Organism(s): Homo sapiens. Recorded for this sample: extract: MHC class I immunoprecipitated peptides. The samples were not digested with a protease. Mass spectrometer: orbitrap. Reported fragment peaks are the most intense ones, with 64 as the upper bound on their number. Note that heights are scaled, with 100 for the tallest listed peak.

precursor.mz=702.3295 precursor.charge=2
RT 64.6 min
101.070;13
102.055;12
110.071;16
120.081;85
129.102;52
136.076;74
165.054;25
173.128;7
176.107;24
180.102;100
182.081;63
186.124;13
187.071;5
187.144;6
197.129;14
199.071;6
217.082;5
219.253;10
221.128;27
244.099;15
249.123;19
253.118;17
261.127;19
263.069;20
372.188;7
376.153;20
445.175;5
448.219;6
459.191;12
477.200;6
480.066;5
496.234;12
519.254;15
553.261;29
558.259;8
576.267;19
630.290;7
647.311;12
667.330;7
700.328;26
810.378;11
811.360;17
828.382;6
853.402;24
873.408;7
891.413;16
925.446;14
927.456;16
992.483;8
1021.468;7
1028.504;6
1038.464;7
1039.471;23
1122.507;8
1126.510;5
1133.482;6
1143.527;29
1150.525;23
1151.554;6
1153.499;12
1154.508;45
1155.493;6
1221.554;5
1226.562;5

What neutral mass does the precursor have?
A neutral mass of 1402.644 Da follows from (m/z − 1.00728) × 2.

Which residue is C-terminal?
Residue: tyrosine (Y).

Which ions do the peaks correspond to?
y1 +Y	182.08
y2 +A	253.12
y5 +GKD	553.26
y6 +F	700.33
y7 +Q	828.38
y8 +V	927.46
y9 +T	1028.50
y10 +D	1143.53
b2 +IM(ox)	261.13
b3 +D	376.15
b4 +T	477.20
b5 +V	576.27
y7-H2O	810.38
y7-NH3	811.36
y10-NH3	1126.51
y11-CH4SO	1226.56
b2-CH4SO	197.13
b4-H2O	459.19
b5-H2O	558.26
internal GK	186.12
internal DA	187.07
internal DT-H2O	199.07
internal DT	217.08
internal M(ox)D	263.07
internal GKDA	372.19
internal FGKD	448.22
imm Q	101.07
imm F	120.08
imm Y	136.08

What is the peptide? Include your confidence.
1) IM(ox)DTVQFGKDAY (prob. 99%)

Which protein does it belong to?
MICOS complex subunit MIC27 (APOOL, Q6UXV4), residues 90 to 101.

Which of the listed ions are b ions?
b2, b3, b4 and b5.